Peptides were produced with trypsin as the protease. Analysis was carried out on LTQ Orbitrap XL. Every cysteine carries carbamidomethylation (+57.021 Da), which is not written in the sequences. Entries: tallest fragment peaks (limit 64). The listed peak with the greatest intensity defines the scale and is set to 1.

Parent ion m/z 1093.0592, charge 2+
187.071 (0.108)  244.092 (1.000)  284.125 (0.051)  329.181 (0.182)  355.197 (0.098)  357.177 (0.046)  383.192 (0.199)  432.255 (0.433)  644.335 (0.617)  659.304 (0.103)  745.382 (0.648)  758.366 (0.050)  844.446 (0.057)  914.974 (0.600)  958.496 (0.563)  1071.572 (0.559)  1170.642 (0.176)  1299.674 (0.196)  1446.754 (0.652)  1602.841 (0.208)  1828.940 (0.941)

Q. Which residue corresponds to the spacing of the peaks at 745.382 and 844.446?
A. Observed difference: 99.064. Matching residue: valine (V). Residue mass: 99.068.

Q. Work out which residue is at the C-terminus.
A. Arginine, written R.

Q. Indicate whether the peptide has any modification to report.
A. No, none to report.

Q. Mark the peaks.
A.
187.071 b2
244.092 b3
284.125 internal PEG
329.181 a4
357.177 b4
383.192 internal PEGV
432.255 y4
644.335 y6
659.304 internal PEGVFE
745.382 y7
844.446 y8
914.974 y17^2
958.496 y9
1071.572 y10
1170.642 y11
1299.674 y12
1446.754 y13
1602.841 y15
1828.940 y17

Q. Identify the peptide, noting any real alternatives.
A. DAGLPEGVFEVLNVTPDGVTR
Certainty: 0.99